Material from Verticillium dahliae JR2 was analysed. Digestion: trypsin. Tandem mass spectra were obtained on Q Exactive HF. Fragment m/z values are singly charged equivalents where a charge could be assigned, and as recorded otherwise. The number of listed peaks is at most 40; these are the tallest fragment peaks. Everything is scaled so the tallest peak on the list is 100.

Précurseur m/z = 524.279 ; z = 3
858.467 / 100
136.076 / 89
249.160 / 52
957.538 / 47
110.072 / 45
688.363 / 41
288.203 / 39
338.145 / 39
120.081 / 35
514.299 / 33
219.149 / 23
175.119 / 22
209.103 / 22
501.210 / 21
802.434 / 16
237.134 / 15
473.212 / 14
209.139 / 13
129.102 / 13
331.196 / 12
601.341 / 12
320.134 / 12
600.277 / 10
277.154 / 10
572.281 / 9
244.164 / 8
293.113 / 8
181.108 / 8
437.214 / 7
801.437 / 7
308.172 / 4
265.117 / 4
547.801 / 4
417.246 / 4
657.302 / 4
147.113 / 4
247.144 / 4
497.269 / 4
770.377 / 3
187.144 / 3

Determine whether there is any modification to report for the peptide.
No, there is none to report.

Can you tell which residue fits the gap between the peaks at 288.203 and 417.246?
The match is glutamate (E): gap 129.043, residue mass 129.043.

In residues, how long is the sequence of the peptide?
14 amino acid residues.

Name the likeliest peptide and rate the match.
IYEAHVGISSPELR
Assignment confidence: 0.99

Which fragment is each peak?
mz,ion
110.072,Imm-H
136.076,Imm-Y
175.119,y(1)
181.108,AH-CO internal
209.103,AH internal
209.139,HV-CO internal
237.134,HV internal
249.160,a(2)
265.117,YE-CO internal
277.154,b(2)
288.203,y(2)
293.113,YE internal
308.172,AHV internal
320.134,EAH-H2O internal
338.145,EAH internal
417.246,y(3)
437.214,EAHV internal
497.269,y(4)-NH3
501.210,YEAH internal
514.299,y(4)
547.801,y(10)++
688.363,y(6)
770.377,b(7)
858.467,y(8)
957.538,y(9)